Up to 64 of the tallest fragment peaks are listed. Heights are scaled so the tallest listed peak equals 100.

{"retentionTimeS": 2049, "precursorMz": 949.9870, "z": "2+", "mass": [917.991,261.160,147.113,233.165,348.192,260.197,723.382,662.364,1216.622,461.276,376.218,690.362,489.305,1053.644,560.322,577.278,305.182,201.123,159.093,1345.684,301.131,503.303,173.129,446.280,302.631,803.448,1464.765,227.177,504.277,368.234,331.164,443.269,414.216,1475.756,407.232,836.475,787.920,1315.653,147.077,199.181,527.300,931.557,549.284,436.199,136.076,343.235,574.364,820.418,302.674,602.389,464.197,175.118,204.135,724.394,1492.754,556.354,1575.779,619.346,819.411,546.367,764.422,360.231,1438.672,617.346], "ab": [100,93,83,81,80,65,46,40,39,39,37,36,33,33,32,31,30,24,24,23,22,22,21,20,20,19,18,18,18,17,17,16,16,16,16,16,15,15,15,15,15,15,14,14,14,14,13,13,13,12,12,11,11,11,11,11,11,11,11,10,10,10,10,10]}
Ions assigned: 147.11 is y(1)+, 260.20 is y(2)+, 407.23 is y(3)+, 1438.67 is y(11)+, 261.16 is b(2)+, 360.23 is b(3)+, 461.28 is b(4)+, 1216.62 is b(10)+, 1345.68 is b(11)+, 1492.75 is b(12)+, 343.24 is y(3)-CH4SO+, 619.35 is y(5)-CH4SO+, 1475.76 is y(12)-CH4SO+, 443.27 is b(4)-H2O+, 1575.78 is b(13)-CH4SO+, 233.17 is a(2)+, 917.99 is precursor-CH4SO++
Peptide matches:
1. FLVTDQQRIDEFM(ox)IK - very strong
Theoretical neutral mass: 1897.9608 Da
Backbone bonds with an ion: 8 of 14
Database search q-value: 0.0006
From protein: Enolase (EmuJ_000514200, A0A068Y6F2)
Location: 82-96
Measured neutral mass: 1897.959 Da
Stretches of unproven order: F1-L2, D5-D10

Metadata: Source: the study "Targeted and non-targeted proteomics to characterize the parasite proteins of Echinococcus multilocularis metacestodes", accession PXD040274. Source organism: Echinococcus multilocularis. Experimental condition: material: metacestode vesicle tissue; method: nanoLC C18, Q Exactive, data-dependent label-free. The proteins underwent trypsin digestion. Which fragmentation method? HCD.